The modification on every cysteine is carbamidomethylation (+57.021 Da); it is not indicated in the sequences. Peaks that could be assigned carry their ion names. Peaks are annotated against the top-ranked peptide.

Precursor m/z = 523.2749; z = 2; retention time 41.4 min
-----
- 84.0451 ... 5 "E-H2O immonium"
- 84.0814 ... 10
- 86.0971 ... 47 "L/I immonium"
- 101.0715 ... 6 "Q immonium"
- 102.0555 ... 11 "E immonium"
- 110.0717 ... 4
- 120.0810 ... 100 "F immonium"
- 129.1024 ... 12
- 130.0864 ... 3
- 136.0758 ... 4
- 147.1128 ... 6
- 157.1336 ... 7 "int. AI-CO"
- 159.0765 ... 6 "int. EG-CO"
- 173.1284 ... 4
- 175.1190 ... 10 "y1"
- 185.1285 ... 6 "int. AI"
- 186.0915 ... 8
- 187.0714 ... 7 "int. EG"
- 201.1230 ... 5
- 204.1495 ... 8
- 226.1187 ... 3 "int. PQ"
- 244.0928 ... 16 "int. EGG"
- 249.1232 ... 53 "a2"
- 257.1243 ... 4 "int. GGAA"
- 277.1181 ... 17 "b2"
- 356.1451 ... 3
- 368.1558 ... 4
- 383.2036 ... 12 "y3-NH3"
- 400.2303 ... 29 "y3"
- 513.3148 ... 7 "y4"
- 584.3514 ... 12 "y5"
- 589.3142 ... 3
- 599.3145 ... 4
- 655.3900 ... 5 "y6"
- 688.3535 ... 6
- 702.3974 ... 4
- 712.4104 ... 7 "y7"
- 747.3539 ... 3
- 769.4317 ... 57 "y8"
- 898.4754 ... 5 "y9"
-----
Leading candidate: FEGGAAIPQR [99%]
Share of listed intensity explained: 83%; Precursor neutral mass: 1044.535 Da

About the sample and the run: Protein digestion was performed with trypsin. MS/MS acquired on Q Exactive.